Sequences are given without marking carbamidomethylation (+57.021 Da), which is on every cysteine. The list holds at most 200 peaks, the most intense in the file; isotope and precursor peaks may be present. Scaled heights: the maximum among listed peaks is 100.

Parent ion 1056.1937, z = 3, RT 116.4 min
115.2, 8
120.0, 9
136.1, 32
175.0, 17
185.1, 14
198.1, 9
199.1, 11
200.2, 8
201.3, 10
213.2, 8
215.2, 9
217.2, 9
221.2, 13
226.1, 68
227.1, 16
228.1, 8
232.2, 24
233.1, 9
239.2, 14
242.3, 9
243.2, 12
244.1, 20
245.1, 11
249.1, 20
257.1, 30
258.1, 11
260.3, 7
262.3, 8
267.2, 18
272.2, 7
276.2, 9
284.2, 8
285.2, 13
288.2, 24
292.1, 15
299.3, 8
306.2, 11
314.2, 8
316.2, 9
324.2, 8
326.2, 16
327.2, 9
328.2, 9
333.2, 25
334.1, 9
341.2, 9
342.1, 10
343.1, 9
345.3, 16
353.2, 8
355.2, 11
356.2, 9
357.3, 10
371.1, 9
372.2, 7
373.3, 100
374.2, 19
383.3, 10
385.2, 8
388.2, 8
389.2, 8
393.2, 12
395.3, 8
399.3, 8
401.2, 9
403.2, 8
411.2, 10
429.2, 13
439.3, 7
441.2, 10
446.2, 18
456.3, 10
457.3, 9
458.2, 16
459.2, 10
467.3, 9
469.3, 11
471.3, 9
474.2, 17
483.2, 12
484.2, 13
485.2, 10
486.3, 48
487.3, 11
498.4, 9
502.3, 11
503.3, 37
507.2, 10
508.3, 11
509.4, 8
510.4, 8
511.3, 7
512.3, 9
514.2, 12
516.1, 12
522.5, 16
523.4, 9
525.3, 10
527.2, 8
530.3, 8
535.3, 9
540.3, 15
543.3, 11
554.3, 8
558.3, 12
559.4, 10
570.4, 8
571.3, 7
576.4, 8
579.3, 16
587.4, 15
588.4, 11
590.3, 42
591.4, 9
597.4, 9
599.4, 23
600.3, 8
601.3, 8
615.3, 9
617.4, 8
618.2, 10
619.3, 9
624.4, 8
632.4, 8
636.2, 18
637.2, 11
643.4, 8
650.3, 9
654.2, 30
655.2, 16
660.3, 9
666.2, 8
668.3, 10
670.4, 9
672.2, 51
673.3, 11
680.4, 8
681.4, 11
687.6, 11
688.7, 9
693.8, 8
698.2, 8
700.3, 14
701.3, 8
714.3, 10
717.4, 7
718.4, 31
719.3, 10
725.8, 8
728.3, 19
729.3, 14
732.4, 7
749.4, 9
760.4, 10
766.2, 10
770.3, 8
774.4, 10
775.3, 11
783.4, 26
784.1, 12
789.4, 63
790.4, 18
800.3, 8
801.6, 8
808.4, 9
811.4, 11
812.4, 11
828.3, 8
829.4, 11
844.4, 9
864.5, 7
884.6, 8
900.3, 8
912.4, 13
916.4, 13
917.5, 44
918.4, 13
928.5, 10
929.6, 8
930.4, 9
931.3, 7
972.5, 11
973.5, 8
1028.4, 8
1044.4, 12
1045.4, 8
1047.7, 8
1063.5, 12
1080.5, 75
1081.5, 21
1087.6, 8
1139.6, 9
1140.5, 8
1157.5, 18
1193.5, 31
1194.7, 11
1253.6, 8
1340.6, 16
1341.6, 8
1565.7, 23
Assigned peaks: 175.0 y1 +R, 232.2 y2 +G, 333.2 y3 +T, 446.2 y4 +L, 503.3 y5 +G, 590.3 y6 +S, 718.4 y7 +Q, 789.4 y8 +A, 395.3 y8²⁺, 917.5 y9 +Q, 1080.5 y10 +Y, 1193.5 y11 +I, 1340.6 y12 +F, 1565.7 y14 +PQ, 783.4 y14²⁺, 884.6 y16²⁺ +TT, 285.2 b2 +(ac)-EL, 342.1 b3 +G, 543.3 b5 +SN, 672.2 b6 +E, 916.4 b8 +PF, 1044.4 b9 +Q, 1157.5 b10 +L, 486.3 y5-NH3, 1063.5 y10-NH3, 324.2 b3-H2O, 411.2 b4-H2O, 654.2 b6-H2O, 1253.6 b11-NH3, 257.1 a2, 314.2 a3, 429.2 b4 or y4-NH3, 120.0 imm F, 136.1 imm Y, 487.3 y5-NH3 M+1, 591.4 y6 M+1, 673.3 b6 M+1, 719.3 y7 M+1, 790.4 y8 M+1, 918.4 y9 M+1, 1045.4 b9 M+1, 1081.5 y10 M+1, 1194.7 y11 M+1, 1341.6 y12 M+1
Ranking:
  (ac)-ELGSNEPFQLLETTPQFIYQAQSGLTGR, probability 85%
Modified residues: acetylation on the N-terminus | Elemental formula: C141H216N36O47 | Theoretical neutral mass: 3165.5619 Da | Explained intensity: 35% | Measured neutral mass: 3165.559 Da

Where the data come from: The sample was taken from Salmonella phage SPN3US. For digestion, trypsin was used. The experiment used Orbitrap Fusion Lumos as its mass spectrometer. Fragments were measured at unit resolution, so match them within 0.5 m/z.